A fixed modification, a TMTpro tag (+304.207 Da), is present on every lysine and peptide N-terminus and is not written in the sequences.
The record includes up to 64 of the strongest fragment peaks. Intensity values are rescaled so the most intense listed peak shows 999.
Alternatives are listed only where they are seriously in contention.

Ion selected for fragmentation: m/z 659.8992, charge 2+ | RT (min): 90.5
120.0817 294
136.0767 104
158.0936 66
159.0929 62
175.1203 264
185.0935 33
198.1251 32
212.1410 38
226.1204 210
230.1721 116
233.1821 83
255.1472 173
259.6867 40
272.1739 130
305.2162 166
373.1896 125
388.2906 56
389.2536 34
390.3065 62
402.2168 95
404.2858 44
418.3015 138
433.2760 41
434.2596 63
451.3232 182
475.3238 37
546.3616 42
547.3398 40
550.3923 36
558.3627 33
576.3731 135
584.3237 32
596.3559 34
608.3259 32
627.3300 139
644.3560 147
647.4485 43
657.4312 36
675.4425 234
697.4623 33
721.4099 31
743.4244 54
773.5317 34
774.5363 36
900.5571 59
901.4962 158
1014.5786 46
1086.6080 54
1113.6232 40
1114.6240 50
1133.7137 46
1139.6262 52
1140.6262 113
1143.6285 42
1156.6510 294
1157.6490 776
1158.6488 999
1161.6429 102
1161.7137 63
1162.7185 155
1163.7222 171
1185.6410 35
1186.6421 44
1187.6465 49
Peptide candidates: {"LGTVPQFPR": "high, 99%"}
Mods: only the fixed ones
Molecular formula: C55[13C]7H100N14[15N]2O15
Theoretical neutral mass: 1317.7730 Da
Explained intensity: 36%
Bonds covered: 7 of 8
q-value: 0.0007
Source protein: Basement membrane-specific heparan sulfate proteoglycan core protein (Hspg2, Q05793)
Position in protein: 189-197
Taxon: Mus musculus
Fragment matches: 120.0817 = imm F; 158.0936 = y1-NH3; 175.1203 = y1; 255.1472 = y2-NH3; 272.1739 = y2; 305.2162 = tag ion; 373.1896 = int(PQF); 390.3065 = a1; 402.2168 = y3-NH3; 418.3015 = b1; 475.3238 = b2; 558.3627 = b3-H2O; 576.3731 = b3; 627.3300 = y5-NH3; 644.3560 = y5; 647.4485 = a4; 657.4312 = b4-H2O; 675.4425 = b4; 743.4244 = y6; 900.5571 = b6; 901.4962 = y8

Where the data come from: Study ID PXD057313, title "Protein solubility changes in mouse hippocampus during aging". Source organism: Mus musculus. The study examines how protein solubility changes in the mouse hippocampus during aging, profiling soluble and insoluble protein fractions. Samples from different ages and fractions were labelled with 18-plex TMT, pooled, and fractionated by basic pH reverse phase chromatography, so each run holds all conditions. Hippocampal tissue fractions run on short gels, in-gel trypsin digestion, TMT18-plex labelling, pooled, basic pH RP fractionation, nano C18 90 min gradient LC-MS/MS on Orbitrap Exploris 480, data-dependent HCD. Sample conditions: run type: fraction series; material: hippocampus; fraction: 8. Digestion was done with trypsin. Run on Orbitrap Exploris 480, fragmented with HCD.